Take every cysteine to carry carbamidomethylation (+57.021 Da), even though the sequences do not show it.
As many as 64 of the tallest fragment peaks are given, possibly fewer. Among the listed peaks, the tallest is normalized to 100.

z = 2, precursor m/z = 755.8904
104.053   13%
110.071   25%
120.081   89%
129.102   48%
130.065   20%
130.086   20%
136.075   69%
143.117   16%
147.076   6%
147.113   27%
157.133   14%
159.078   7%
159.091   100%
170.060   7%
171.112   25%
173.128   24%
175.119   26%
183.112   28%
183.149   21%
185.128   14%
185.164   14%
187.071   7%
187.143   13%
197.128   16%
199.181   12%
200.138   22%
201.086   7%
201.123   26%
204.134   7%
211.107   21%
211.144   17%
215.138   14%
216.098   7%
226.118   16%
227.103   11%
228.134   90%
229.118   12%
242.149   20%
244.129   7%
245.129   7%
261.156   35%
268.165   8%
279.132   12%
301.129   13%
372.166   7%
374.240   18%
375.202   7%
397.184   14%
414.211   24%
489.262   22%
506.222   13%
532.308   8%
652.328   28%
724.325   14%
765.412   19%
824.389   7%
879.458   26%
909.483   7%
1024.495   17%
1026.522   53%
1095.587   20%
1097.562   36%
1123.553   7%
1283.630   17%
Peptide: LNWAFNLYDLNK
Est. probability: 0.50
Other possibilities: LNWAFNLYDINK (0.50)
These differ only by I and L, which have the same mass.
Fragment matches (top candidate):
- F immonium, 120.081
- y1-H2O, 129.102
- y1-NH3, 130.086
- Y immonium, 136.075
- y1, 147.113
- W immonium, 159.091
- a2, 200.138
- int. DL-CO, 201.123
- b2-NH3, 211.107
- b2, 228.134
- int. DL, 229.118
- y2-NH3, 244.129
- y2, 261.156
- int. NW, 301.129
- int. NWA, 372.166
- y3, 374.240
- int. FNL, 375.202
- b3-NH3, 397.184
- b3, 414.211
- y4, 489.262
- int. NLYD, 506.222
- y5, 652.328
- y6, 765.412
- y7, 879.458
- y8, 1026.522
- y9, 1097.562
- y10, 1283.630

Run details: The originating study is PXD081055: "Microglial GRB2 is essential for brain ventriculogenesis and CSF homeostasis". Taxon: Mus musculus. Experimental condition: material: whole brain; genotype: wild type (Grb2 fl/fl control). enzyme=trypsin. Mass spectrometer Q Exactive Plus, fragmentation HCD.